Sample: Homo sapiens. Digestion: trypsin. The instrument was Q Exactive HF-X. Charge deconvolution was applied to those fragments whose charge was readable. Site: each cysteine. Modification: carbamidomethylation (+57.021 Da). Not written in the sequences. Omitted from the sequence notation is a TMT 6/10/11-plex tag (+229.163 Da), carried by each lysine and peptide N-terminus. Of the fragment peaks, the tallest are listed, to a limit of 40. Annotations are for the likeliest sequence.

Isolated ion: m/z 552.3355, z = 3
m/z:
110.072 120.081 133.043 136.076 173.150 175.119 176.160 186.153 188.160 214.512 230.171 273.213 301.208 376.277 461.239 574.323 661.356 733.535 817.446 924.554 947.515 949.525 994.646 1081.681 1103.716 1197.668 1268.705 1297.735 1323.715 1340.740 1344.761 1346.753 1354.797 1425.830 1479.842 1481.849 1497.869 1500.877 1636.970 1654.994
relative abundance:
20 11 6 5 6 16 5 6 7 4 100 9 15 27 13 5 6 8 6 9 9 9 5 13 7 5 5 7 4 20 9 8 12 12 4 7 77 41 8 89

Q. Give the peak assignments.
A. 120.081: F immonium, 133.043: C(cam) immonium, 230.171: intact tag, 273.213: a1, 301.208: b1, 376.277: y1, 461.239: b2, 574.323: b3, 661.356: b4, 733.535: y2, 994.646: y4, 1081.681: y5, 1354.797: y7, 1654.994: p

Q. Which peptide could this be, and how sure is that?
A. ACISFNKK [confident]

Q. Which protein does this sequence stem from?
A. RNA polymerase-associated protein CTR9 homolog (CTR9, Q6PD62), residues 170 to 177.

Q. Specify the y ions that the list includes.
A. y1, y2, y4, y5 and y7.

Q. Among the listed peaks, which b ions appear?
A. b1, b2, b3 and b4.

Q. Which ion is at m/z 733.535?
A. Assignment for m/z 733.535: y2, i.e. the last 2 residues (KK), charge 1+.